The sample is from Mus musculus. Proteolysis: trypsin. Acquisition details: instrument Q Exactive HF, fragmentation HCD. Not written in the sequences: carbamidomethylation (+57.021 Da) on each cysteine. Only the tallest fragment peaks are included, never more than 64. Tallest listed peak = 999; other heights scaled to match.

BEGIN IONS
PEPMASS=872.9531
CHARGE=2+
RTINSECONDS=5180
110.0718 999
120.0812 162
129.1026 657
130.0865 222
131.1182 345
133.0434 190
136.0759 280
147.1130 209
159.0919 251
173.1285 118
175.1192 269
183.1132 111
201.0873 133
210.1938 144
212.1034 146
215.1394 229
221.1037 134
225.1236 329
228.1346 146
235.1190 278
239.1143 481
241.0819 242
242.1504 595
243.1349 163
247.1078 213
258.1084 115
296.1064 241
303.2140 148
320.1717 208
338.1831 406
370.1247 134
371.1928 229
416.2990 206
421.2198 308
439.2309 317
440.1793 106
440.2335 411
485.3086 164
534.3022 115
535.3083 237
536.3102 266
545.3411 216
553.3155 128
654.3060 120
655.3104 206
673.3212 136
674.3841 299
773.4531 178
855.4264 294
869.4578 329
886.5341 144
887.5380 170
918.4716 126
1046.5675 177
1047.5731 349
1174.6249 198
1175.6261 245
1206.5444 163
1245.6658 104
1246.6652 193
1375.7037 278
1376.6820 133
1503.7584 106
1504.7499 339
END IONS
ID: IQEEAQCLVEELRK (99%)
Mods: only the fixed ones
Theoretical neutral mass: 1743.8825 Da
Error: +5.2 ppm
Matched intensity: 29%
Backbone bonds with an ion: 12 of 13
Precursor neutral mass: 1743.892 Da
Order taken from the database: I1-Q2
Peaks accounted for:
* 129.1026 = y1-18
* 130.0865 = y1-17
* 133.0434 = imm C(cam)
* 147.1130 = y1
* 225.1236 = b2-17
* 242.1504 = b2
* 303.2140 = y2
* 371.1928 = b3
* 416.2990 = y3
* 545.3411 = y4
* 674.3841 = y5
* 773.4531 = y6
* 886.5341 = y7
* 1046.5675 = y8
* 1174.6249 = y9
* 1175.6261 = y9 13C
* 1245.6658 = y10
* 1503.7584 = y12